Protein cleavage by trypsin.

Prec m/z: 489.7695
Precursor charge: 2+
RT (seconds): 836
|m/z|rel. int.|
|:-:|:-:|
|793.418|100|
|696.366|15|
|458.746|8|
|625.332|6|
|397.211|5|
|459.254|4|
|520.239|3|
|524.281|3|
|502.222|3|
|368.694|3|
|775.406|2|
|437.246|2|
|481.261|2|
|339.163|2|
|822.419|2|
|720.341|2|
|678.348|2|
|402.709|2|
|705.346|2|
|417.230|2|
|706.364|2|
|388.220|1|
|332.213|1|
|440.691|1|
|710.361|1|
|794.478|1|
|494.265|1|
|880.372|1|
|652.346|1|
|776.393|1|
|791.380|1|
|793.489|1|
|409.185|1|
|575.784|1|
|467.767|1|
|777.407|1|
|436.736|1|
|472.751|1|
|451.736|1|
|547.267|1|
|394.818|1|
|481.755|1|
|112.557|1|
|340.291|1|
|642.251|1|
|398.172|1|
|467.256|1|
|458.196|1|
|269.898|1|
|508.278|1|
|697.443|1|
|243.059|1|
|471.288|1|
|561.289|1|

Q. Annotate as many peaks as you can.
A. y3 = 437.246, y4 = 524.281, y5 = 625.332, y6 = 696.366, y7 = 793.418, y7 2+ = 397.211, b6 = 705.346, b7 2+ = 402.709, y6-H2O = 678.348, y7-H2O = 775.406, y7-NH3 = 776.393, p-NH3 2+ = 481.261, internal-PATSY = 520.239

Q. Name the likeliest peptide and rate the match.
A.
1. (+57.02)-KPATSYVR, probability 85%
2. K(+57.02)PATSYVR, probability 5%
The peaks do not settle the modification site.

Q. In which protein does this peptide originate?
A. Large ribosomal subunit protein eL28 (RPL28, P46779), residues 72 to 79.

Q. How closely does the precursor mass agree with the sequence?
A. theoretical_mz=489.7720; error=-5.1 ppm.

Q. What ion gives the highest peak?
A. The annotation at m/z 793.418 is y7, which stands for the last 7 residues (PATSYVR), charge 1+.